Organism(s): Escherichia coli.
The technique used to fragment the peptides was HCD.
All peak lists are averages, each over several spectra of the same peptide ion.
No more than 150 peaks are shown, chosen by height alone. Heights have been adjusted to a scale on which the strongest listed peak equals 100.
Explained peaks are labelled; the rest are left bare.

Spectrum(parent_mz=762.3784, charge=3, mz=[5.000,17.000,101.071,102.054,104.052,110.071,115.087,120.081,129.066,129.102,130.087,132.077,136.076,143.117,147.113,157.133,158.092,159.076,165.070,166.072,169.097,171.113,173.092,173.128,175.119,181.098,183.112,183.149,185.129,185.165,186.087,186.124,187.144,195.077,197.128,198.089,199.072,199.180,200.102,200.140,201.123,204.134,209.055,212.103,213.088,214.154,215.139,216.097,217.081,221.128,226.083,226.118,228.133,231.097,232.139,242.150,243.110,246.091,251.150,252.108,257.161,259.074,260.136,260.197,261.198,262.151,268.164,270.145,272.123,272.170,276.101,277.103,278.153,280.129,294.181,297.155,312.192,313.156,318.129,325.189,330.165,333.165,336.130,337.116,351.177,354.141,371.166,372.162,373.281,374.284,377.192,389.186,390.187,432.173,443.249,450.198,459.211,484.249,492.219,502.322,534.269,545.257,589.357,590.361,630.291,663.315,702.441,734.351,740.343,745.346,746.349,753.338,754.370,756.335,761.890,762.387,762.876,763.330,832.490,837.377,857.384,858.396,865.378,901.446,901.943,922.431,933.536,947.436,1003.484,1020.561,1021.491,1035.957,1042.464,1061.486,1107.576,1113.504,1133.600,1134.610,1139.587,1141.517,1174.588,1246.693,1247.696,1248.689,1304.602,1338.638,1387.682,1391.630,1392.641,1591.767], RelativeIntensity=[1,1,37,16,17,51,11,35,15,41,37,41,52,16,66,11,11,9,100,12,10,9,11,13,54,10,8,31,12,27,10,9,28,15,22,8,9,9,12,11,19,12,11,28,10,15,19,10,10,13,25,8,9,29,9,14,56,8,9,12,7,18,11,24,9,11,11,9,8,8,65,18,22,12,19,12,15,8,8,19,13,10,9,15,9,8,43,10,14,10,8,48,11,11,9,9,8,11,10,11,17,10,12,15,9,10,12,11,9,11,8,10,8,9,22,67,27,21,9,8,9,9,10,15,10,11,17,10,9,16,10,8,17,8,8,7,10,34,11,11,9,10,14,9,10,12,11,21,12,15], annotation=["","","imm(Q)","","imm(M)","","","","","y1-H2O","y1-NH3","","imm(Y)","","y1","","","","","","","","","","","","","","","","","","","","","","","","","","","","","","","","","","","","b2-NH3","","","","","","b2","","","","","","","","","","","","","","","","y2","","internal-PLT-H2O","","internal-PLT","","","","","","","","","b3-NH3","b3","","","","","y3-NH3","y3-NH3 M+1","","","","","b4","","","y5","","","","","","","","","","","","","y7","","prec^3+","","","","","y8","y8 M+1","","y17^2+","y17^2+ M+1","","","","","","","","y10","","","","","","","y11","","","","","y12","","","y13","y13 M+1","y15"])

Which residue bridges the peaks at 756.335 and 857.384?
Difference 101.049, in line with threonine (T) (residue mass 101.048).

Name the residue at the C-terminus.
Lysine (K)

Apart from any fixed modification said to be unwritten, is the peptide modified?
Yes, it has a sodium ion in place of a proton on E16.

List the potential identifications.
NQQLPLTVSYVGQTAEGAQMK plus a sodium ion in place of a proton (+21.982 Da), site not determined
Reliability: firm

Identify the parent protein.
Chain length determinant protein (wzzB, P76372), residues 127 to 147.